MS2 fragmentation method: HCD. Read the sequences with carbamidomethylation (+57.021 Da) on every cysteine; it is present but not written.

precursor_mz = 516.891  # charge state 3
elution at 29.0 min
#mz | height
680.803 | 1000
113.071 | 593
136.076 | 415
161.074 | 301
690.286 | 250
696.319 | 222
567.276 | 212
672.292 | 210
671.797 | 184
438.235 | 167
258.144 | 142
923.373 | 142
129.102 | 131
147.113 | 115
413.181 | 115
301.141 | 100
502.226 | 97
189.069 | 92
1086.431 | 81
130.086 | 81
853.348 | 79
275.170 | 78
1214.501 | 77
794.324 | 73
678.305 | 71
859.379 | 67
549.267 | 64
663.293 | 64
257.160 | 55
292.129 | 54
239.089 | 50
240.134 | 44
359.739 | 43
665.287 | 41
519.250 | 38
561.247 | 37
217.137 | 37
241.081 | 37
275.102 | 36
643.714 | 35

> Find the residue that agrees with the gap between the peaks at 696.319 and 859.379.
Difference 163.060, in line with tyrosine (Y) (residue mass 163.063).

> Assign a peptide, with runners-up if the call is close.
GMSREEYEEYQK
Chance of being right: 0.99

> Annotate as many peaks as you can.
  680.80 y10++
  136.08 Imm-Y
  161.07 a2
  690.29 b6
  696.32 y5
  567.28 y4
  672.29 y10-NH3++
  671.80 y10-H2O++
  438.24 y3
  258.14 y2-NH3
  129.10 y1-H2O
  147.11 y1
  502.23 internal SREE
  189.07 b2
  130.09 y1-NH3
  853.35 b7
  275.17 y2
  678.31 y5-H2O
  859.38 y6
  549.27 y4-H2O
  257.16 y2-H2O
  292.13 internal YQ
  561.25 b5

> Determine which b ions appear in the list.
b2, b5, b6 and b7.

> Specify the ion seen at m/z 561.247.
Assignment for m/z 561.247: b5, i.e. the first 5 residues (GMSRE), charge 1+.

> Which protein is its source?
Complexin-3 (CPLX3, Q8WVH0), residues 38 to 49.

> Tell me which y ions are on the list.
y1, y2, y3, y4, y5, y6 and y10.